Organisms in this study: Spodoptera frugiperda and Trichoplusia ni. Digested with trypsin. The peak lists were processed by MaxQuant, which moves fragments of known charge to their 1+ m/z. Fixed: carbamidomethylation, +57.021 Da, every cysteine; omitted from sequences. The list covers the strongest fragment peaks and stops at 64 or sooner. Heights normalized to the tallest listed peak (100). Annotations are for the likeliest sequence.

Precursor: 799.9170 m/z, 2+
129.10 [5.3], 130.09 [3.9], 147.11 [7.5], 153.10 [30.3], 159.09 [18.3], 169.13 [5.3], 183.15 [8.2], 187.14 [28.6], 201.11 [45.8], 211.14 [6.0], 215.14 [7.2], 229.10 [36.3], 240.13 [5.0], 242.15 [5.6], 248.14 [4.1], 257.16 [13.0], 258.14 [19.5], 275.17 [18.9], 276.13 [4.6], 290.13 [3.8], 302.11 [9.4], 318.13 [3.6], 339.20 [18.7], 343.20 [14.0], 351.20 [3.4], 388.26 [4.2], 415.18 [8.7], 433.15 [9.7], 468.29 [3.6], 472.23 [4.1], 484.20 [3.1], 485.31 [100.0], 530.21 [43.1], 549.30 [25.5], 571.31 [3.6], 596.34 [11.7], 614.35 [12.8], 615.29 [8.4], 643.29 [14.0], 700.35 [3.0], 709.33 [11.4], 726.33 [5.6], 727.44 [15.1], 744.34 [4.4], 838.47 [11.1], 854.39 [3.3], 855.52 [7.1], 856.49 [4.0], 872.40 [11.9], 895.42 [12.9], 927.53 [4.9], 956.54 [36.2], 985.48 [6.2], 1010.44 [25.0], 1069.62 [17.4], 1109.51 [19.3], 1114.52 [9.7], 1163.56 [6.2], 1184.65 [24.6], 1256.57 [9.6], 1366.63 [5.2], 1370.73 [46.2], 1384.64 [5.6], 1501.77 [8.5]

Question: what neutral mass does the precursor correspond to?
With 1.00728 as the proton mass, (m/z − 1.00728) × 2 = 1597.819 Da.

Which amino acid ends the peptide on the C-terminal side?
Lysine, i.e. K.

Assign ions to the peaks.
129.10 (y1-18); 130.09 (y1-17); 147.11 (y1); 159.09 (Imm-W); 183.15 (internal PI-28); 187.14 (internal LT-28); 201.11 (a2); 211.14 (internal PI); 215.14 (internal LT); 229.10 (b2); 242.15 (internal QL); 257.16 (y2-18); 258.14 (y2-17); 275.17 (y2); 290.13 (internal MW-28); 302.11 (internal WD); 318.13 (internal MW); 339.20 (internal PIQ); 343.20 (internal LTQ); 388.26 (y3); 415.18 (b3); 433.15 (internal MWD); 485.31 (y4); 530.21 (b4); 596.34 (y5-18); 614.35 (y5); 643.29 (b5); 726.33 (b6-18); 727.44 (y6); 744.34 (b6); 838.47 (y7-17); 854.39 (b7-18); 872.40 (b7); 956.54 (y8); 985.48 (b8); 1069.62 (y9); 1114.52 (b9); 1184.65 (y10); 1370.73 (y11); 1501.77 (y12)

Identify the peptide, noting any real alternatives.
PMWDLTQLEPIQK
Posterior probability: 99%

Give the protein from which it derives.
RNA helicase (LOC113496527, A0A7E5VTW0, Trichoplusia ni), residues 189 to 201.

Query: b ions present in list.
b2, b3, b4, b5, b6, b7, b8 and b9.

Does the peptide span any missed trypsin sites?
No site was missed.